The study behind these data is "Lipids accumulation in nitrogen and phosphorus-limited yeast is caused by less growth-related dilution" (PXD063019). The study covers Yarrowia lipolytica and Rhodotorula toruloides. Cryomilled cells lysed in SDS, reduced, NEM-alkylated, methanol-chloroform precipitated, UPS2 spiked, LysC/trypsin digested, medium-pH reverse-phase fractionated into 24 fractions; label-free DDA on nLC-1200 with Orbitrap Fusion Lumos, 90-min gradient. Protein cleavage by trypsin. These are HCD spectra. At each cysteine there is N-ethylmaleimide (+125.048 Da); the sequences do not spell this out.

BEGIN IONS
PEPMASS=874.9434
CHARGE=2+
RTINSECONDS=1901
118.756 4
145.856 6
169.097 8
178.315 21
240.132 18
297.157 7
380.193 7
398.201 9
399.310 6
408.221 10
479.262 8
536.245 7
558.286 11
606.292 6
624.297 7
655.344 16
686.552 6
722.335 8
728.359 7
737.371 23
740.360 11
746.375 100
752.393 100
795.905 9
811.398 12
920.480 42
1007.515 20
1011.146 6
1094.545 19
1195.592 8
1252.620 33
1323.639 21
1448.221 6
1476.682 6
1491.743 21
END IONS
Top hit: ASVPAAGTSSPAPPPAQDK (prob. 0.99)
Modified residues: none
Molecular formula: C75H121N21O27
Monoisotopic mass: 1747.8741 Da
Precursor error: -1.0 ppm
Backbone bonds with an ion: 11 of 18
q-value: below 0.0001
Measured neutral mass: 1747.872 Da
Order not fixed by the main ion series: A1-S2, P4-A5, P11-A12, P15-K19
Peak assignments: 169.097 int(PA); 240.132 b3-H2O; 297.157 int(PAQ); 398.201 int(PAAGT); 408.221 b5-H2O; 479.262 b6-H2O; 558.286 y5; 606.292 int(PPPAQD); 655.344 b8; 737.371 y16-H2O^2; 746.375 y16^2; 752.393 y7; 795.905 y17^2; 811.398 b10-H2O; 920.480 y9; 1007.515 y10; 1094.545 b13; 1195.592 y12; 1252.620 y13; 1323.639 y14; 1491.743 y16